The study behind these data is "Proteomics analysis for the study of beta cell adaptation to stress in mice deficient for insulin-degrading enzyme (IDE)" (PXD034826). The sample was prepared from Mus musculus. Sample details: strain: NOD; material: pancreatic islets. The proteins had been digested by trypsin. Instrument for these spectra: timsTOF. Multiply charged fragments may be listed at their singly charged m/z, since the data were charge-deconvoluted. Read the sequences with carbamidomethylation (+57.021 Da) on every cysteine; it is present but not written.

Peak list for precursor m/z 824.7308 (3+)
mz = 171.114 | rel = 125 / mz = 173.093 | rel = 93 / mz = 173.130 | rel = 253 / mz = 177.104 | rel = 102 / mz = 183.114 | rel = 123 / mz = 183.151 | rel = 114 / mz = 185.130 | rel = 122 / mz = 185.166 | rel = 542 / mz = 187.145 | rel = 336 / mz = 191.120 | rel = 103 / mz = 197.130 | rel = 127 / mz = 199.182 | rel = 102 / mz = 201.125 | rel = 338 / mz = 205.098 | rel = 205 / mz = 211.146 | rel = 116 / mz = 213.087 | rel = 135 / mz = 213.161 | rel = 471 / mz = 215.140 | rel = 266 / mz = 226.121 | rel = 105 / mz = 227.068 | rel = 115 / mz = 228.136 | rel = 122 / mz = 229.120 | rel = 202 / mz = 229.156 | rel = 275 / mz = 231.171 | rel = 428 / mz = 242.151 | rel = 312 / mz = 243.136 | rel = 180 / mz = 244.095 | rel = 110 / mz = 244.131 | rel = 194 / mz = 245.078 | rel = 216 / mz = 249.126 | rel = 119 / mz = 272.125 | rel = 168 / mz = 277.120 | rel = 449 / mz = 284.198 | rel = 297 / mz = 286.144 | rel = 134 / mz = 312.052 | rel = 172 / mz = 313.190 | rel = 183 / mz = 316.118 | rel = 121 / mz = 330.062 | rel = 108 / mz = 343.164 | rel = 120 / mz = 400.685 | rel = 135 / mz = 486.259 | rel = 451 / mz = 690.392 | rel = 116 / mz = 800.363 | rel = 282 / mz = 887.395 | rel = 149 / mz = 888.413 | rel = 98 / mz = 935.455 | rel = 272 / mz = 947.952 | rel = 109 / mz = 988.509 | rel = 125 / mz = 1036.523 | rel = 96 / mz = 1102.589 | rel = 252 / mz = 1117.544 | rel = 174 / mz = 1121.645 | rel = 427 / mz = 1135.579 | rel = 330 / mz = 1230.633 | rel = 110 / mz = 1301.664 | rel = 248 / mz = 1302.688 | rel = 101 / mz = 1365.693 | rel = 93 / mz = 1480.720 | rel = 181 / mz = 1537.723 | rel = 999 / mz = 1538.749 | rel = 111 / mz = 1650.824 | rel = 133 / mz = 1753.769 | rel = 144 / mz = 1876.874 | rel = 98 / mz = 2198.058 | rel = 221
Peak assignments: 185.166 a2; 213.161 b2; 231.171 y2; 284.198 b3; 286.144 int EGV; 316.118 int EDA; 935.455 y8; 947.952 b18^2; 1036.523 b10; 1117.544 b11-H2O; 1135.579 b11; 1365.693 b13; 1480.720 b14; 1537.723 b15; 1650.824 b16; 1876.874 b18-H2O
Suggested sequence: VLAAQETHEGVTEDGIEDAFEVL (probable)
Calculated mass: 2471.1704 Da; Error: +0.1 ppm; Bonds covered: 10 of 22; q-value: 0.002; Species: Mus musculus; Termini: one end was not made by the enzyme